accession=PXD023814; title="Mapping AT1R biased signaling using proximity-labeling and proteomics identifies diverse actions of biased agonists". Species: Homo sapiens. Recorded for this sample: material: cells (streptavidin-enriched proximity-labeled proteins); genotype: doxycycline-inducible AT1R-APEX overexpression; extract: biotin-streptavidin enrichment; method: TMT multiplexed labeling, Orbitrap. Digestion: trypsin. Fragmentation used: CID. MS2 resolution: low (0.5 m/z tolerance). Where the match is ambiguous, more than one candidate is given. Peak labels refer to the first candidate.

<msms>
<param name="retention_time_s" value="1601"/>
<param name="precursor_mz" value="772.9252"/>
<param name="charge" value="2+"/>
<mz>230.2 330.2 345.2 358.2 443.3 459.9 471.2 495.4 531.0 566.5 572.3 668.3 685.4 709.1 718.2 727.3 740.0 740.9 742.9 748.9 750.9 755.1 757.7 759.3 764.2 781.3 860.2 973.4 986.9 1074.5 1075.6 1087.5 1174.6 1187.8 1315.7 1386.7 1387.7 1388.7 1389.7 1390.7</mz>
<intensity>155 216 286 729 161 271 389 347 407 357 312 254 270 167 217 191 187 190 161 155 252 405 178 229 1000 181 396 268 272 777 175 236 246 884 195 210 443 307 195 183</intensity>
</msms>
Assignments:
- 330.2: a1
- 358.2: b1
- 443.3: a2
- 471.2: b2
- 572.3: b3
- 668.3: b4-NH3
- 685.4: b4
- 764.2: parent-H2O++
- 860.2: y7
- 973.4: y8
- 1074.5: y9
- 1075.6: y9 13C
- 1087.5: b7
- 1174.6: b8
- 1187.8: y10
Best candidate: [+229.1629]-QITIC[+57.0215]NQSPVR, very strong, 99%
Modified residues: a TMT 6/10/11-plex tag on the N-terminus and carbamidomethylation on C5
Error: +1.0 ppm
Cleavages seen: 6 of 10
From protein: Cadherin-3 (CDH3, P22223)
Protein positions: 552-562
Organism: Homo sapiens
Neutral mass: 1543.836 Da
Order not fixed by the main ion series: C5-Q7, P9-R11